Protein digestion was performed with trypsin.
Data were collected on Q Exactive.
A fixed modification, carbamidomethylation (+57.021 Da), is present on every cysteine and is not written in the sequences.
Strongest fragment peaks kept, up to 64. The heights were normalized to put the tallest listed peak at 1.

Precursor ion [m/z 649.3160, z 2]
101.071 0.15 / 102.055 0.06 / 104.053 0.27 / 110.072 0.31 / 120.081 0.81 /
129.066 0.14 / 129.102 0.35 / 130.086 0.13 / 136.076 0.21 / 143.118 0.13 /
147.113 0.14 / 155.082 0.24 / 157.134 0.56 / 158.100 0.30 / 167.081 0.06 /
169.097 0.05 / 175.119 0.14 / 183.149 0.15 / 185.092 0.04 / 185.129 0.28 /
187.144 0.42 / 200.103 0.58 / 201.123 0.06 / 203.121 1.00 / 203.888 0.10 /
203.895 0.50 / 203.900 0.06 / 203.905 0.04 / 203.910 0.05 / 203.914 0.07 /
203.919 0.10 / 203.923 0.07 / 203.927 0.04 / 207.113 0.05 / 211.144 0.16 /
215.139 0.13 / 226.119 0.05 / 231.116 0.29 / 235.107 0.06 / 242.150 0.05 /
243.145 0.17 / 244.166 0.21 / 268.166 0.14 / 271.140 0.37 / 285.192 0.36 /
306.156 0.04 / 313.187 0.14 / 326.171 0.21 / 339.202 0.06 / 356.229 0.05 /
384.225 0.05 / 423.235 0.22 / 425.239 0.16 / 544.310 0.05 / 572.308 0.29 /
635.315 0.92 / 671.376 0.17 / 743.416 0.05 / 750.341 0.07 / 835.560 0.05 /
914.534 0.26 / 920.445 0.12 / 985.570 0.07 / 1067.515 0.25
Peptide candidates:
#1 MVFGIDPDFTR (99%)
Calculated monoisotopic mass: 1296.6173 Da
Share of listed intensity explained: 33%
Neutral mass: 1296.617 Da
Fragment assignments: 104.053 = Imm-M, 120.081 = Imm-F, 175.119 = y1, 203.121 = a2, 231.116 = b2, 326.171 = IDP internal, 423.235 = y3, 635.315 = y5, 750.341 = y6, 920.445 = y8, 1067.515 = y9
Probable co-eluting peptide: AGAIAPIDVFVPK (2+), giving 129.066 = b2, 147.113 = y1, 200.103 = b3, 244.166 = y2, 313.187 = b4, 384.225 = b5, 914.534 = y8, 985.570 = y9